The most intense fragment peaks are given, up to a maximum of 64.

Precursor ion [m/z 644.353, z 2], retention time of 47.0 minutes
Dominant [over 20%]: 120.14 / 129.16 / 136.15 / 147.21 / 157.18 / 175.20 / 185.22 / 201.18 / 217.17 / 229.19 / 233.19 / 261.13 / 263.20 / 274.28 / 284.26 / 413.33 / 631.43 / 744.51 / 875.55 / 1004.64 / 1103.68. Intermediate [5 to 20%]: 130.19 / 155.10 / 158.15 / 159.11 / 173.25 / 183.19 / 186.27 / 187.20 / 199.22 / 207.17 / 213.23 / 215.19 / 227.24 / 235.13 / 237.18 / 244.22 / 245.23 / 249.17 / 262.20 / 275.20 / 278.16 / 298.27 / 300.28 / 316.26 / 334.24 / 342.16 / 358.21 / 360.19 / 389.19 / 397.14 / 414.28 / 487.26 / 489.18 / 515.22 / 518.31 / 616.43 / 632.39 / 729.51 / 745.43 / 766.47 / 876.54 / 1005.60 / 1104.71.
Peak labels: 175.20 (y1), 274.28 (y2), 389.19 (y3), 518.31 (y4), 631.43 (y5), 316.26 (y5^2), 744.51 (y6), 875.55 (y7), 1004.64 (y8), 1103.68 (y9), 185.22 (b2), 284.26 (b3), 413.33 (b4), 157.18 (a2), 632.39 (y5 isotope), 745.43 (y6 isotope), 876.54 (y7 isotope), 1005.60 (y8 isotope), 1104.71 (y9 isotope)
Match: AIVEMIIEDVR - 0.99
Elemental formula: C56H98N14O18S | Intensity explained: 42% | Cleavages seen: 9 of 10 | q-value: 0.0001 | Organism: Apis mellifera

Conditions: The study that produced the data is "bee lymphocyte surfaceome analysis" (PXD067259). Sampled organism(s): Apis mellifera. Hemolymph hemocytes pelleted, washed with EDTA-DPBS or EDTA-ABC, cell-surface shaving with trypsin 1 h at 37°C, supernatant further digested 16 h, Omix tip cleanup; nano LC (uPAC column) on Orbitrap Exploris 240, 60 min DDA shotgun. Sample conditions: material: hemocytes; extract: cell-surface tryptic shaving peptides. The peptides result from digestion with trypsin. Data were collected with HCD fragmentation on Orbitrap Exploris 240. Fragment m/z values are accurate only to about 0.5.